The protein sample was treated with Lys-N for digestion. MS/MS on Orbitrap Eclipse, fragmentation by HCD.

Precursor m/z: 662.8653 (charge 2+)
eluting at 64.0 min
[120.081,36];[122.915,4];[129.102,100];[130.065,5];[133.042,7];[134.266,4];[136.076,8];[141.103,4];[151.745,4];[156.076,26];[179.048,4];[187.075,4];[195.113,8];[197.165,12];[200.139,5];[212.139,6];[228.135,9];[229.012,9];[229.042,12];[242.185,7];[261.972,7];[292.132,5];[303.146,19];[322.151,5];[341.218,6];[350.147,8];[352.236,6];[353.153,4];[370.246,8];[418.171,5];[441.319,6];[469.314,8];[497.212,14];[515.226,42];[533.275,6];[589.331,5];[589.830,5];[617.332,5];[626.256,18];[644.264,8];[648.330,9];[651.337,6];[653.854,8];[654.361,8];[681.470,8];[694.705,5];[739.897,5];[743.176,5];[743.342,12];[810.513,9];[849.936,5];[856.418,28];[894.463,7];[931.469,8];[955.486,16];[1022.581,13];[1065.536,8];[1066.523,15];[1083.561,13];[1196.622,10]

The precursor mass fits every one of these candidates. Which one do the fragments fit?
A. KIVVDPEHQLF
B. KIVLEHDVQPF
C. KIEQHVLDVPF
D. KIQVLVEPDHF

Choice D (KIQVLVEPDHF).

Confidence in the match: high
Annotation:
- 120.08: imm. F
- 200.14: int QV-CO
- 228.14: int QV
- 242.19: b2
- 303.15: y2
- 341.22: int IQV
- 350.15: int PDH
- 352.24: b3-H2O
- 370.25: b3
- 418.17: y3
- 441.32: a4
- 469.31: b4
- 497.21: y4-H2O
- 515.23: y4
- 533.28: y9-H2O++
- 626.26: y5-H2O
- 644.26: y5
- 653.85: precursor-H2O++
- 654.36: precursor-NH3++
- 681.47: b6
- 743.34: y6
- 810.51: b7
- 856.42: y7
- 955.49: y8
- 1022.58: b9
- 1065.54: y9-H2O
- 1066.52: y9-NH3
- 1083.56: y9
- 1196.62: y10